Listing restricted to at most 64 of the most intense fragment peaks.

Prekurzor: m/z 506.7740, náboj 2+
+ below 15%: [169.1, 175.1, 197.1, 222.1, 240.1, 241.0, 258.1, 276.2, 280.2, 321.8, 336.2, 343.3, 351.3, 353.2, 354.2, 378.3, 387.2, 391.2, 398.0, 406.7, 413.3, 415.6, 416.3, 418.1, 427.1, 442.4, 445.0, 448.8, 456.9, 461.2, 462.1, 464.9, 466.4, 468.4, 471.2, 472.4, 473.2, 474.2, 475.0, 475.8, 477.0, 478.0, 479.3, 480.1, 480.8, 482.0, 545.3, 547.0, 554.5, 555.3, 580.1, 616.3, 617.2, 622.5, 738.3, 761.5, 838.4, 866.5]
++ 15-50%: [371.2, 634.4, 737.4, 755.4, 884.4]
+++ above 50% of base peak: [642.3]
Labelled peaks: y1 175.1, b2-18 240.1, b2 258.1, a3 343.3, b3-18 353.2, b3 371.2, y3 387.2, y4 474.2, y5 545.3, y6 642.3, y7-18 737.4, y7-18 isotope 738.3, y7 755.4, b8 838.4, y8-18 866.5, y8 884.4
Peptide candidates: {"KEIPASPDR": "99%"}
Molecular formula: C43H73N13O15 | Monoisotopic mass: 1011.5349 Da | Mass error: -1.4 ppm | Explained intensity: 59% | Bond coverage: 7 of 8 | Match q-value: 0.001 | Order taken from the database: P7-D8

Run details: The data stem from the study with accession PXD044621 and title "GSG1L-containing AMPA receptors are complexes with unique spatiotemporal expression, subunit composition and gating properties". The sample comes from Rattus norvegicus. Affinity purification from solubilized rat brain membranes; SDS-PAGE, silver stain, lanes cut in two, in-gel trypsin digestion; nano-LC C18 reversed phase, Orbitrap Elite, positive ESI, CID top-10 data-dependent acquisition. The sample: material: brain membranes; extract: affinity purified protein complexes, in-gel tryptic digest. The proteins underwent trypsin digestion. The instrument used was LTQ Orbitrap Elite. Low-resolution MS/MS; allow 0.5 m/z on fragment masses.